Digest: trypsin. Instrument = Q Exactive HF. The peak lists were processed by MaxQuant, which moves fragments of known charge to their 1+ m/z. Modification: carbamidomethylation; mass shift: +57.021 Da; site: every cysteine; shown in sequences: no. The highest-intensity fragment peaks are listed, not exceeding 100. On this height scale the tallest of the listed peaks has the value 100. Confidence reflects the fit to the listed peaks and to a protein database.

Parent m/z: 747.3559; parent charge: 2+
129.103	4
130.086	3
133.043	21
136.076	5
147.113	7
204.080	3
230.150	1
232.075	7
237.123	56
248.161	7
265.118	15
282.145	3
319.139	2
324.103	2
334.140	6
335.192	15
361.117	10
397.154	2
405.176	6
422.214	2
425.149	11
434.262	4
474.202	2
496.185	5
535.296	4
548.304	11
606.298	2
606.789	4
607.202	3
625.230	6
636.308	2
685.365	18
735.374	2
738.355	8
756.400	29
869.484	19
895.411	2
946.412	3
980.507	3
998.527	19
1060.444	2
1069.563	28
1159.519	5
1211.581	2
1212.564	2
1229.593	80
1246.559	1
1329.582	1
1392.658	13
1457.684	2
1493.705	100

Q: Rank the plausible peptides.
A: TYCAEIAHNVSTK - 99%

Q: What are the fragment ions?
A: 147.113 y1 | 248.161 y2 | 335.192 y3 | 434.262 y4 | 548.304 y5 | 685.365 y6 | 756.400 y7 | 869.484 y8 | 998.527 y9 | 1069.563 y10 | 1229.593 y11 | 1392.658 y12 | 265.118 b2 | 425.149 b3 | 496.185 b4 | 625.230 b5 | 946.412 b8 | 1060.444 b9 | 1159.519 b10 | 1246.559 b11 | 129.103 y1-H2O | 130.086 y1-NH3 | 230.150 y2-H2O | 980.507 y9-H2O | 1211.581 y11-H2O | 1212.564 y11-NH3 | 606.298 y11-H2O^2+ | 606.789 y11-NH3^2+ | 1329.582 b12-H2O | 237.123 a2 | 397.154 a3 | 738.355 parent-H2O^2+ | 1493.705 parent | 204.080 int CA-CO | 232.075 int CA | 324.103 int YC | 361.117 int CAE | 422.214 int AHNV | 474.202 int CAEI | 133.043 imm. C(cam) | 136.076 imm. Y

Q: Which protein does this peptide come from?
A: Large ribosomal subunit protein eL32z (RPL32A, P49211), residues 92 to 104.

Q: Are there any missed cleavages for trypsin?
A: The peptide contains none.

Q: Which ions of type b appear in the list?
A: b2, b3, b4, b5, b8, b9, b10 and b11.